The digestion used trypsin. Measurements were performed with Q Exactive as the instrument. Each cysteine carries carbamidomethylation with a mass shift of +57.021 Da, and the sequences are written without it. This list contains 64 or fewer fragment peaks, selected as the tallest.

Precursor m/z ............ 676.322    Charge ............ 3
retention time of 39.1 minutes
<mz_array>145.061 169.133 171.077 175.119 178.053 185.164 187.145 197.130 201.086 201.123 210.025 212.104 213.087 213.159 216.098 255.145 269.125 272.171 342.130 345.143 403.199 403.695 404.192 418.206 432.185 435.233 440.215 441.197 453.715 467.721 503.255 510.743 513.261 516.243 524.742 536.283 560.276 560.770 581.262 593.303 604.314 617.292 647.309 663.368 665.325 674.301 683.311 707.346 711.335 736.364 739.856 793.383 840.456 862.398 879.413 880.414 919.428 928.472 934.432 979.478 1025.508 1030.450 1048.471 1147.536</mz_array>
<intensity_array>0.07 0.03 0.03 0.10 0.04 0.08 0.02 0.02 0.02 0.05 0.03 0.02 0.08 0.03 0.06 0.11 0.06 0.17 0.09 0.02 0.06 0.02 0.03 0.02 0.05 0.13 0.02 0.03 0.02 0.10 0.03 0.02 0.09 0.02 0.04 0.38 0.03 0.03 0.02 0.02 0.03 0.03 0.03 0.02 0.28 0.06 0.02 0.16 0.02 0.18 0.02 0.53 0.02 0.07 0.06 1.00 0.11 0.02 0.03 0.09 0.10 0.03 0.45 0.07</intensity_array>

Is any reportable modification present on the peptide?
None.

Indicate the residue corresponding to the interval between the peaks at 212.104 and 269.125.
It works out to 57.021, which fits glycine (G) (residue mass 57.021).

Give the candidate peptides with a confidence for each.
  GGPGYKFPDEVSGAETYPR (very strong)

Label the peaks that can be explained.
145.061 [SG internal]; 175.119 [y1]; 201.086 [AE internal]; 212.104 [b3]; 213.087 [PD internal]; 216.098 [SGA internal]; 255.145 [y2-NH3]; 269.125 [b4]; 272.171 [y2]; 342.130 [PDE internal]; 404.192 [a5]; 418.206 [y3-NH3]; 432.185 [b5]; 435.233 [y3]; 441.197 [PDEV internal]; 524.742 [b10(2+)]; 536.283 [y4]; 560.276 [b6]; 593.303 [PGYKF internal]; 647.309 [y5-H2O]; 665.325 [y5]; 707.346 [b7]; 736.364 [y6]; 793.383 [y7]; 862.398 [y8-H2O]; 880.414 [y8]; 919.428 [b9]; 979.478 [y9]; 1030.450 [b10-H2O]; 1048.471 [b10]; 1147.536 [b11]

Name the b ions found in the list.
b3, b4, b5, b6, b7, b9, b10 and b11.

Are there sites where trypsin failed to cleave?
The sequence shows 1: after K6.

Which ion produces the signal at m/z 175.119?
m/z 175.119 is due to y1, that is, the last residue (R), charge 1+.

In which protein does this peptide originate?
Peptidyl-prolyl cis-trans isomerase (RAM_10325, A0A9R0NTZ7), residues 98 to 116.